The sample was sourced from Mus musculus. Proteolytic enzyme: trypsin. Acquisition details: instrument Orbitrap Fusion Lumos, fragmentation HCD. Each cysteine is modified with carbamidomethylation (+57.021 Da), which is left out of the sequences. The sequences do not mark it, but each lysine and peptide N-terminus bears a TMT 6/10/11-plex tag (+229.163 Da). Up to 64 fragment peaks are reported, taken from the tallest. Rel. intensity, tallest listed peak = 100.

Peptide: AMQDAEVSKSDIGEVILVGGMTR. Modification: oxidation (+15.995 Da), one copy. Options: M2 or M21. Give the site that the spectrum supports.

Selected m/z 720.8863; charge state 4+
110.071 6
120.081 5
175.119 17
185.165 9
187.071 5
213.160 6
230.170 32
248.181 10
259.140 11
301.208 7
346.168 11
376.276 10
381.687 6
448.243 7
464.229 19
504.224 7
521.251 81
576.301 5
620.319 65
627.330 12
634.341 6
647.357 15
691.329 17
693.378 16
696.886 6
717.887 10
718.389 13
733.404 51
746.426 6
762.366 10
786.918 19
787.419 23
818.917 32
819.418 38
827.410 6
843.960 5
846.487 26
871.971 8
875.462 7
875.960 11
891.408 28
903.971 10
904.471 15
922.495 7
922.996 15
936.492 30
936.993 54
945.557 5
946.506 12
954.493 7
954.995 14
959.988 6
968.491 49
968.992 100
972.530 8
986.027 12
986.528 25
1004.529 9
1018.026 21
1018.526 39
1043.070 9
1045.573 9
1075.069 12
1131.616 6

The evidence from y5+ at 521.251, y6+ at 620.319 and y7+ at 733.404 fits M2 and not M21. The residue carrying it is M2: AM[Oxidation]QDAEVSKSDIGEVILVGGMTR.

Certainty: high
Annotated peaks: 175.119 = y1+, 185.165 = VI-CO internal, 187.071 = DA internal, 213.160 = VI internal, 230.170 = whole tag, 259.140 = y2-NH3+, 301.208 = b1+, 448.243 = b2+, 464.229 = y4+, 504.224 = y5-NH3+, 521.251 = y5+, 576.301 = b3+, 620.319 = y6+, 627.330 = b4-CH4SO+, 647.357 = SKSD internal, 691.329 = b4+, 717.887 = b9++, 718.389 = b9++ 13C, 733.404 = y7+, 762.366 = b5+, 818.917 = b11++, 819.418 = b11++ 13C, 827.410 = b6-CH4SO+, 846.487 = y8+, 875.462 = b12++, 875.960 = b12++ 13C, 891.408 = b6+, 903.971 = b13++, 904.471 = b13++ 13C, 945.557 = y9+, 968.491 = b14++, 968.992 = b14++ 13C, 1018.026 = b15++, 1018.526 = b15++ 13C, 1131.616 = y11+